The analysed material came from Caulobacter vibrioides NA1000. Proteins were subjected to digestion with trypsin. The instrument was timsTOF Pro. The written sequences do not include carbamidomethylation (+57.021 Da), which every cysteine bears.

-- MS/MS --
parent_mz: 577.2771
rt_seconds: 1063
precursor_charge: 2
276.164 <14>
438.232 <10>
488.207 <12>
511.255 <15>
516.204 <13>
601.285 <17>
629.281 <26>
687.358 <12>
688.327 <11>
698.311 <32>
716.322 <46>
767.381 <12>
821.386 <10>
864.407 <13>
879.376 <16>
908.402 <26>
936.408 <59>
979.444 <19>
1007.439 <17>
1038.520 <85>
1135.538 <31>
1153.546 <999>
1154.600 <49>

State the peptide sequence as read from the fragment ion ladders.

The precursor appears at m/z 577.2771 with charge 2+; its neutral mass is 1152.540 Da.

The y ladder begins at 19.018 (water plus a proton) and is read from the C-terminus:
y(n) 438.232: +419.214 = residues not identified by this step
y(n) 767.381: +329.149 = residues not identified by this step
y(n) 1038.520: +271.139 = possibly D + R
Difference between MH+ and the last y ion: 115.03 = D

b ladder (N-terminus first), start = proton (1.007):
b(n) 516.204: +515.197 = residues not identified by this step
b(n) 629.281: +113.077 = L/I
b(n) 716.322: +87.041 = S
b(n) 879.376: +163.054 = Y
b(n) 936.408: +57.032 = G
b(n) 1007.439: +71.031 = A
How far from the last b ion to MH+ minus water? 128.10 = K

Given the precursor mass, the b ion at 516.204 and the y ion at 767.381 break bonds that are 129.03 apart: E

That gives D[gap 271.139]ELSYGAK; these steps do not settle the rest. Mass does not tell L from I, so L stands for either.

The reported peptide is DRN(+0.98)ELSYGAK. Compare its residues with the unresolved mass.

The gap of 271.139 is RN(+0.98), calculated 271.128.
The peptide's calculated mass is 1152.541 Da.

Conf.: near certain
Assignments:
y4: 438.23
a4: 488.21
y9-NH3++: 511.26
b4: 516.20
b5: 629.28
a6: 688.33
b6-H2O: 698.31
b6: 716.32
y7: 767.38
y8-H2O: 864.41
b7: 879.38
a8: 908.40
b8: 936.41
a9: 979.44
b9: 1007.44
y9: 1038.52
parent: 1153.55